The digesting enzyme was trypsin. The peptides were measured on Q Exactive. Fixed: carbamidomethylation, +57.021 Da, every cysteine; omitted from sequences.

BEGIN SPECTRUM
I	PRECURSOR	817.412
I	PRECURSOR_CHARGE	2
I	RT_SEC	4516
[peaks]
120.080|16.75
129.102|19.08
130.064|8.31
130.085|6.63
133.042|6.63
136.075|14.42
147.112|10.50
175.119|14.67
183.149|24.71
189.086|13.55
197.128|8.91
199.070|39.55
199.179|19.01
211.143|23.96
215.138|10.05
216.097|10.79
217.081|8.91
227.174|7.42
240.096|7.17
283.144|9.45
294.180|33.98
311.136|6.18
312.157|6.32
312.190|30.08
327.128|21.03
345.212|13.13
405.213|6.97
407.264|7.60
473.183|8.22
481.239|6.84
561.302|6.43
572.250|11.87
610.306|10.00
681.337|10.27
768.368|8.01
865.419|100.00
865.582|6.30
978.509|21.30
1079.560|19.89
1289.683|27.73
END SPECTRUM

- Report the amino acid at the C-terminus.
  Lysine [K].

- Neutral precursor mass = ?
  Neutral mass: 1632.809 Da; formula: (m/z − 1.00728) × 2.

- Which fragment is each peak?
  147.112 -> y1 +K, 294.180 -> y2 +F, 610.306 -> y5 +GCV, 681.337 -> y6 +A, 768.368 -> y7 +S, 865.419 -> y8 +P, 978.509 -> y9 +L, 1079.560 -> y10 +T, 1289.683 -> y12 +PL, 217.081 -> b2 +DT, 129.102 -> y1-H2O, 130.085 -> y1-NH3, 481.239 -> y9-NH3^2, 199.070 -> b2-H2O, 327.128 -> b3-H2O, 189.086 -> a2, 183.149 -> PL-CO internal, 197.128 -> LT-H2O internal, 211.143 -> PL internal, 215.138 -> LT internal, 216.097 -> SAG internal, 312.190 -> PLT internal, 572.250 -> PSAGCV internal, 120.080 -> imm. F, 133.042 -> imm. C(cam)

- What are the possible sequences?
  DTQPLTLPSAGCVFK
ID confidence: 0.99
Runners-up: none found

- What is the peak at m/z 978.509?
  That peak, m/z 978.509, is y9: the last 9 residues (LPSAGCVFK), charge 1+.

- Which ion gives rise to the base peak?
  That's y8 at m/z 865.419, in other words the last 8 residues (PSAGCVFK), charge 1+.

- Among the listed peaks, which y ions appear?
  y1, y2, y5, y6, y7, y8, y9, y10 and y12.

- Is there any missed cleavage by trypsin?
  None.